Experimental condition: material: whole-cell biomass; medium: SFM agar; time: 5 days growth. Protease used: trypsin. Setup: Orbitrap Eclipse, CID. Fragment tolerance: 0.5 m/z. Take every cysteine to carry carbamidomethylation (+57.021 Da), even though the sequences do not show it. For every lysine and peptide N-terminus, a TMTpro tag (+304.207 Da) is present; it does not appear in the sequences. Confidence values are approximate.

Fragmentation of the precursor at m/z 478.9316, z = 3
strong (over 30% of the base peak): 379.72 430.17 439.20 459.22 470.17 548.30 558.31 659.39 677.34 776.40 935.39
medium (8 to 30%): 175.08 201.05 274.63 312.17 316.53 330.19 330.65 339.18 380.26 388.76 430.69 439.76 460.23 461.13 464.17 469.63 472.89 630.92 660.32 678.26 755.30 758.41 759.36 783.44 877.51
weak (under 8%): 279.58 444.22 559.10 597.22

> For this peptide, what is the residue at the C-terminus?
Arginine (R).

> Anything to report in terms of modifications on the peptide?
The answer is no.

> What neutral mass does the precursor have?
1433.773 Da, calculated as (m/z − 1.00728) × 3.

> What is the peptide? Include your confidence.
#1 GWEVTVFHR 99%

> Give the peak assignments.
175.08 → y_1
274.63 → b_2++
279.58 → y_4++
312.17 → y_2
330.19 → y_5++
339.18 → b_3++
379.72 → y_6++
388.76 → b_4++
430.17 → b_5-H2O++
439.20 → b_5++
444.22 → y_7++
459.22 → y_3
460.23 → y_3 13C
472.89 → p-H2O+++
548.30 → b_2
558.31 → y_4
630.92 → b_8++
659.39 → y_5
660.32 → y_5 13C
677.34 → b_3
678.26 → b_3 13C
758.41 → y_6
776.40 → b_4
877.51 → b_5

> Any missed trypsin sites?
Zero.

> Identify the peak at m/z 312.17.
The m/z 312.17 peak is y_2, meaning the last 2 residues (HR), charge 1+.

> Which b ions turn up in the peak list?
b2, b3, b4, b5 and b8.

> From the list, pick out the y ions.
y1, y2, y3, y4, y5, y6 and y7.